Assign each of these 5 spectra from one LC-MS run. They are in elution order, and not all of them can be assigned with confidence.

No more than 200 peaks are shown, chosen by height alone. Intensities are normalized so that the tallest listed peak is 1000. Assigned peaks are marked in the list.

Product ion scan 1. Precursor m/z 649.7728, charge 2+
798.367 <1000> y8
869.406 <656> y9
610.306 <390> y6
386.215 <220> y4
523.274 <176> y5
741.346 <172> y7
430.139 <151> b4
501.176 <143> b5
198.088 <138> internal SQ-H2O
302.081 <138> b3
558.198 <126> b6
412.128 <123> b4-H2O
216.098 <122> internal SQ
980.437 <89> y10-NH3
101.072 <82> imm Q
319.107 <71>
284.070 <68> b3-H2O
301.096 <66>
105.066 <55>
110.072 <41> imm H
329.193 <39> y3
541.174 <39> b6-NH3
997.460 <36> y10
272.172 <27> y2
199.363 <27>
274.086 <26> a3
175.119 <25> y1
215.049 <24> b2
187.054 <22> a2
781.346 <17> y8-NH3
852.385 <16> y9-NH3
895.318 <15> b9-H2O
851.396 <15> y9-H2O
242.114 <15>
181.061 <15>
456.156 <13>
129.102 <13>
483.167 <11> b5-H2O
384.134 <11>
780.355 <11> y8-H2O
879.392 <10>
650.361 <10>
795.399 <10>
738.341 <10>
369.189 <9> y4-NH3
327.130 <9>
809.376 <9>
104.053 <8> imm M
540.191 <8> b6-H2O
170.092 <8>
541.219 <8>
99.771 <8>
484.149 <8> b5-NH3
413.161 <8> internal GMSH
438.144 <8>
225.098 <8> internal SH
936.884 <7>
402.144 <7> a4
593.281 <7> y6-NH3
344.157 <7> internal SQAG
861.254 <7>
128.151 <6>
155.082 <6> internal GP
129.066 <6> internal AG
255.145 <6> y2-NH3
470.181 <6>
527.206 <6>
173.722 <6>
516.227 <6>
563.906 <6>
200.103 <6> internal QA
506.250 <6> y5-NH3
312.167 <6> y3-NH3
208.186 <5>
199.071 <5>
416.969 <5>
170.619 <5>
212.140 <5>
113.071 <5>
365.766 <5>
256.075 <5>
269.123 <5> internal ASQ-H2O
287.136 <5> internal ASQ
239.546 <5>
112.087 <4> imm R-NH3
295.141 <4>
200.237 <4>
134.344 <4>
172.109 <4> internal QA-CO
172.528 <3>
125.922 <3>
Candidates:
- C[Pyro-carbamidomethyl]ASQAGMSHGGPR - moderate

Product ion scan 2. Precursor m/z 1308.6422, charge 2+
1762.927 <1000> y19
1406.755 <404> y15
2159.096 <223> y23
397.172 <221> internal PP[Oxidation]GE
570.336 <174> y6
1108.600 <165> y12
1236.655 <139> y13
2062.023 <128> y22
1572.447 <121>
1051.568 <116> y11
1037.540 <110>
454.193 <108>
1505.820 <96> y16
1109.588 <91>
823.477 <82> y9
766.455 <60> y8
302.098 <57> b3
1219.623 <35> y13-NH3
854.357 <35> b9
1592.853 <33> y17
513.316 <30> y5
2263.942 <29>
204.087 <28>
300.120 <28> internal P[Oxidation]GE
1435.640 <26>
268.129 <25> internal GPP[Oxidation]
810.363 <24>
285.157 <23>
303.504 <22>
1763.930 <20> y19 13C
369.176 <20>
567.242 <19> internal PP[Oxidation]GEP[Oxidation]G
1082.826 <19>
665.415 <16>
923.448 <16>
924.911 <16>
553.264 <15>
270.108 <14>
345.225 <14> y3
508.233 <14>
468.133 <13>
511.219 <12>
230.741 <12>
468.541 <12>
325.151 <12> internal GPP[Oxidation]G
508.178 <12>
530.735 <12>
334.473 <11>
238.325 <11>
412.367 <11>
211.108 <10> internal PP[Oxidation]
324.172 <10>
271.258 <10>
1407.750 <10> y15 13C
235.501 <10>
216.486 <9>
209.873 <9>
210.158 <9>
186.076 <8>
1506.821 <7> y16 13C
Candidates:
- DGEVGPP[Oxidation]GEP[Oxidation]GSVGLQGPMGPVGPAGLR - moderate

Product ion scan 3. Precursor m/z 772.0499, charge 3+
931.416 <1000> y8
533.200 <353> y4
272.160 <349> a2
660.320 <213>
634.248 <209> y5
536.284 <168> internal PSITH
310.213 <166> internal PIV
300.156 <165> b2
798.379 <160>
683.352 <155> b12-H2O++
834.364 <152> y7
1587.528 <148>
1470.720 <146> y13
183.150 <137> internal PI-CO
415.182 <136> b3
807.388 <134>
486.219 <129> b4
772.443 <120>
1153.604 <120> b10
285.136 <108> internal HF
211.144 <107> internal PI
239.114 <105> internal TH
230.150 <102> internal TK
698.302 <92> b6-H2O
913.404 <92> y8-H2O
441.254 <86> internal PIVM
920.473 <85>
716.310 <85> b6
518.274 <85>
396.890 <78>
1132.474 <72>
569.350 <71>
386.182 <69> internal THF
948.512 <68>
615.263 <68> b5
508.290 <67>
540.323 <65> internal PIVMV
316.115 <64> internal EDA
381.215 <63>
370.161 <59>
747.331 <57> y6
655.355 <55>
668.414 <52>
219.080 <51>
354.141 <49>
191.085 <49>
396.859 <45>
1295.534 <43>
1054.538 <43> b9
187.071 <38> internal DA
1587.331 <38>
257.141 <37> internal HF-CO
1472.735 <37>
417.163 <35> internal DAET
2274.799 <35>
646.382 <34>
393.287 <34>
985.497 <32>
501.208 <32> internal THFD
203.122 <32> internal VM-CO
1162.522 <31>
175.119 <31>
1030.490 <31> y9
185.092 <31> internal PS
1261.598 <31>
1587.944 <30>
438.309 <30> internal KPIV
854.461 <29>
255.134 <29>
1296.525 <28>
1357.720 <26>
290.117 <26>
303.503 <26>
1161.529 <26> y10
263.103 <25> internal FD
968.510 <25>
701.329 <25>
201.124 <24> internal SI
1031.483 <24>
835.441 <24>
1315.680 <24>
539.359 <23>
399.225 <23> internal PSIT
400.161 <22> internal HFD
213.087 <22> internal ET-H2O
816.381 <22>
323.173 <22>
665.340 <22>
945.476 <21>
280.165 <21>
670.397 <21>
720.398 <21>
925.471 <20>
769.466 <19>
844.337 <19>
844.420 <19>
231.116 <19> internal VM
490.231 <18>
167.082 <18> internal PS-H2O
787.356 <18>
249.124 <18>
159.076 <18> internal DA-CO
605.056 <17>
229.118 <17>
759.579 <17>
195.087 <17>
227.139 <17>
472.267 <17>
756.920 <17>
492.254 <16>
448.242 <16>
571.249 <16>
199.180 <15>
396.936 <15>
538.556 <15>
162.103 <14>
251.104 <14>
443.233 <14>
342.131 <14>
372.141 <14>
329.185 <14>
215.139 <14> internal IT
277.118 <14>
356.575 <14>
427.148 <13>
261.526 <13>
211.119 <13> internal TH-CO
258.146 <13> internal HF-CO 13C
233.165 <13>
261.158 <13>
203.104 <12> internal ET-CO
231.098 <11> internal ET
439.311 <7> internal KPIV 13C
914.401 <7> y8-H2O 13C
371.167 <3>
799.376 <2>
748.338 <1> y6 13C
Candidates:
- [Carbamidomethyl]-LEDAETKPIVMVPSITHFDD - moderate

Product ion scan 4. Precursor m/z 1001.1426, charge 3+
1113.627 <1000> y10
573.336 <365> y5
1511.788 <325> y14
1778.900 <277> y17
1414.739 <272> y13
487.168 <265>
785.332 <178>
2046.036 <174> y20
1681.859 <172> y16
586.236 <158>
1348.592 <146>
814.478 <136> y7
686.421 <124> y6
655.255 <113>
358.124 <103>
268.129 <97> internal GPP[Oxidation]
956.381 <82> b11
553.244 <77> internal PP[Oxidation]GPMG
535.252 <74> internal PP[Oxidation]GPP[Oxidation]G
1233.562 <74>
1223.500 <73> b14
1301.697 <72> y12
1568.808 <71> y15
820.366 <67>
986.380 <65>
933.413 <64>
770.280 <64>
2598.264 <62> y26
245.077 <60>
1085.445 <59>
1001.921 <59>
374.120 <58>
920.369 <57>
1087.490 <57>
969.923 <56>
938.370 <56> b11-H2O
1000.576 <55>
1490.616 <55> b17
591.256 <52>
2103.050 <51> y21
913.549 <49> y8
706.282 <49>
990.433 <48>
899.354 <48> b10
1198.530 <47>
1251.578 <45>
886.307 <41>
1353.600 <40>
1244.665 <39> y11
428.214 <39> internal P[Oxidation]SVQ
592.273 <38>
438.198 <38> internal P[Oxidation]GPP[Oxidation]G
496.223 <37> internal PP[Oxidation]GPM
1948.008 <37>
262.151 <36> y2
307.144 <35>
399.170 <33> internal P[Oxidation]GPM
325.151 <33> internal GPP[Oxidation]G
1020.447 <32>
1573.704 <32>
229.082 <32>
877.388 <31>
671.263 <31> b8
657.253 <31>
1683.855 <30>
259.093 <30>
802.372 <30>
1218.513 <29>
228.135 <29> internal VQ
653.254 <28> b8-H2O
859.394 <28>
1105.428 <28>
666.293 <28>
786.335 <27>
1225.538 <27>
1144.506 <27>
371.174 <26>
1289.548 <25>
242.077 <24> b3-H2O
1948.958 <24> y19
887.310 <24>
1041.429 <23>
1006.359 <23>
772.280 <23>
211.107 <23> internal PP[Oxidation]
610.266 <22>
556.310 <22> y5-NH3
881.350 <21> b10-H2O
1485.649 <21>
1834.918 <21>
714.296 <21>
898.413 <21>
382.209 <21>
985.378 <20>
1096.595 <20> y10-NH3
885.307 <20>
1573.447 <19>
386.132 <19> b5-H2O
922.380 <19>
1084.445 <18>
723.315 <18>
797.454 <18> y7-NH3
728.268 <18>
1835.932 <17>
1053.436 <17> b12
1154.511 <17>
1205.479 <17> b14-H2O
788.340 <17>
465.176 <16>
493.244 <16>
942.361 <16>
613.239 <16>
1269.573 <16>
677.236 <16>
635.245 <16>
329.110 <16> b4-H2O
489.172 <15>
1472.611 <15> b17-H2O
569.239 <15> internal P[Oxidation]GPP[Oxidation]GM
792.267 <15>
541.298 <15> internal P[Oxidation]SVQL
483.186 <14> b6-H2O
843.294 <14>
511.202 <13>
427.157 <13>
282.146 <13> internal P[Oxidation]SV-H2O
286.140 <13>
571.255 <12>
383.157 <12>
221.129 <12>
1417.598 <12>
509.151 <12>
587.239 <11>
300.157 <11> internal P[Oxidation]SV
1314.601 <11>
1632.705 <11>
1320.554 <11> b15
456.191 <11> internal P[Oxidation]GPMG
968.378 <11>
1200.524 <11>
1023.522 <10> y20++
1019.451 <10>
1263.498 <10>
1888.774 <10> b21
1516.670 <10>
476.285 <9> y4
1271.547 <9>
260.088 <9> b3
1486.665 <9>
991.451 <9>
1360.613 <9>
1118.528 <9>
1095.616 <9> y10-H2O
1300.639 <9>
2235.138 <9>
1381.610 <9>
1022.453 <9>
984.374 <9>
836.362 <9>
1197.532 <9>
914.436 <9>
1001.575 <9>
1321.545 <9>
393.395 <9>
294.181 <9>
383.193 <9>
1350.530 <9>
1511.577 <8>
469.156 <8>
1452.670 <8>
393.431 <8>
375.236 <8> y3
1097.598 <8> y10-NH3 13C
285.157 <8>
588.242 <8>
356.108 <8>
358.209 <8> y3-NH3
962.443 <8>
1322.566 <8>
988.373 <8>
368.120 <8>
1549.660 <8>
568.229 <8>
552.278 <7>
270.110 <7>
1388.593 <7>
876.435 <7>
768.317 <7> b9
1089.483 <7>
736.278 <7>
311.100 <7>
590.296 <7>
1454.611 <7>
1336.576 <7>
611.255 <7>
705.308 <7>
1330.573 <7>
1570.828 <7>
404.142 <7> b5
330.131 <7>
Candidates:
- DGSSGPP[Oxidation]GPMGPP[Oxidation]GPP[Oxidation]GPP[Oxidation]GMP[Oxidation]SVQLPTISR - moderate

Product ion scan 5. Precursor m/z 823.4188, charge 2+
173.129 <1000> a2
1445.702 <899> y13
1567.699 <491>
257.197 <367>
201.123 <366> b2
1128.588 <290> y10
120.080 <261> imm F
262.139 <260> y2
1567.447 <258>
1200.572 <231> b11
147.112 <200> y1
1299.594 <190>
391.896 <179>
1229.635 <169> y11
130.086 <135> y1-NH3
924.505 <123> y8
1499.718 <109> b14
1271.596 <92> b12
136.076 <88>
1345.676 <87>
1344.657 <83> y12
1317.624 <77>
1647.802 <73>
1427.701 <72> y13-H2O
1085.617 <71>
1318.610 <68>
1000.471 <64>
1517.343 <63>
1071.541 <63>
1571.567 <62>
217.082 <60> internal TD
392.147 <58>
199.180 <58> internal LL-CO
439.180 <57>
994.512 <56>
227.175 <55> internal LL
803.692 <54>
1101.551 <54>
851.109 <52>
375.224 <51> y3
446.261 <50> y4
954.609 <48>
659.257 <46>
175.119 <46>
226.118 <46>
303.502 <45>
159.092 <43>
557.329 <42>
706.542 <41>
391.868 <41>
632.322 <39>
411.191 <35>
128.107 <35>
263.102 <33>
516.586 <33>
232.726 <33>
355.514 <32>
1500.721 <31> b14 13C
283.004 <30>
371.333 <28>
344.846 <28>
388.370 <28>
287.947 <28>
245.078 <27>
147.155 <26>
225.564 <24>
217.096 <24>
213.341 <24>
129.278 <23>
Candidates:
- TVTDTGFTLLEALDK plus a sodium ion in place of a proton (+21.982 Da), site not determined - high

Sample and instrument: Sample: Schistosoma mansoni. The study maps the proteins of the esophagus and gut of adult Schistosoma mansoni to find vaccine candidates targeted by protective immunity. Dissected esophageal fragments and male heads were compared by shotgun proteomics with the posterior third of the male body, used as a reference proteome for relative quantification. Sample conditions: material: esophageal fragment; time: adult, 45 days after mouse infection. Enzyme used for proteolysis: trypsin.